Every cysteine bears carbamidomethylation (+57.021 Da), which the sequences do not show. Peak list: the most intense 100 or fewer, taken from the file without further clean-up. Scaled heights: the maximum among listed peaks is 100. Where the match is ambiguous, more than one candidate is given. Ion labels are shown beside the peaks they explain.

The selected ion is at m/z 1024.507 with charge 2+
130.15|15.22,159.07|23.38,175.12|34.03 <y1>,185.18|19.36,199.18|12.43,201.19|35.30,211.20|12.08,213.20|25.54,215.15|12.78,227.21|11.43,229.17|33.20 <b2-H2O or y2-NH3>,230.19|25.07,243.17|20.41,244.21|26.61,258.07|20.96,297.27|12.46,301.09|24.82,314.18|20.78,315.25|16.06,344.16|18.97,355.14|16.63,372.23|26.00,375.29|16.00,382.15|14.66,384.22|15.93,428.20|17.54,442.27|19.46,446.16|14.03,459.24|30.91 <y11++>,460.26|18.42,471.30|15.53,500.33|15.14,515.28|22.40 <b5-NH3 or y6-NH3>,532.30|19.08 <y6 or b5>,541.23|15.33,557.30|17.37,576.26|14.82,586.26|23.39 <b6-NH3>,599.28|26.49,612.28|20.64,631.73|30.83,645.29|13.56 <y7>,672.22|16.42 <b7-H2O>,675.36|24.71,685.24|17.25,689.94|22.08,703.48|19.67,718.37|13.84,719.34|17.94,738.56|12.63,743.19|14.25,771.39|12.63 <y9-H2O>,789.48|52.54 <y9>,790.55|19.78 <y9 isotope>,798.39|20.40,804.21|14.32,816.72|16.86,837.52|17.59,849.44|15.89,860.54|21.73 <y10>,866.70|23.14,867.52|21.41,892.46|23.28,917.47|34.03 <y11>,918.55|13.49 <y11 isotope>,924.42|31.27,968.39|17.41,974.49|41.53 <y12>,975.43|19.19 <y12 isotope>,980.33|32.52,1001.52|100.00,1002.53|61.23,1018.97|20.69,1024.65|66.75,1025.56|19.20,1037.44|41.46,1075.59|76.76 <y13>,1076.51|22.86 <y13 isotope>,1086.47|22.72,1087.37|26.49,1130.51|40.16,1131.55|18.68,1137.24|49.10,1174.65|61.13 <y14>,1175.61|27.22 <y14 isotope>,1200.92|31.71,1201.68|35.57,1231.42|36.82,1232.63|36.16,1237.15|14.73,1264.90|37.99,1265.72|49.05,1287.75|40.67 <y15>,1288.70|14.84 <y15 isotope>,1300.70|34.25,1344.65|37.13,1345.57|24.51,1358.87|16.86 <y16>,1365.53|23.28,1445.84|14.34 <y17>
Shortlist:
#1 MDIN[Deamidated]GASAIVTGGASGIGAASAR (0.85)
Matched intensity: 27%
Backbone bonds with an ion: 11 of 22
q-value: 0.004
Observed mass: 2046.999 Da
Residues the ladder does not order: M1-A6, S15-G16, I17-A22

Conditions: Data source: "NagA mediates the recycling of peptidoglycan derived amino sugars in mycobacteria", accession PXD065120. The sample was prepared from Mycolicibacterium smegmatis. Whole-cell proteomics of Mycobacterium smegmatis wild type and a nagA deletion mutant grown in 7H9 medium to mid-exponential phase. The study asks how loss of the GlcNAc-6-P deacetylase NagA changes cell wall related protein abundance. Sample conditions: material: whole cells; medium: Middlebrook 7H9; time: mid-exponential phase (OD600 0.8); genotype: wild type. The protease here was trypsin. Spectra were acquired on Orbitrap Fusion. The fragment scans are low resolution (about ±0.5 m/z).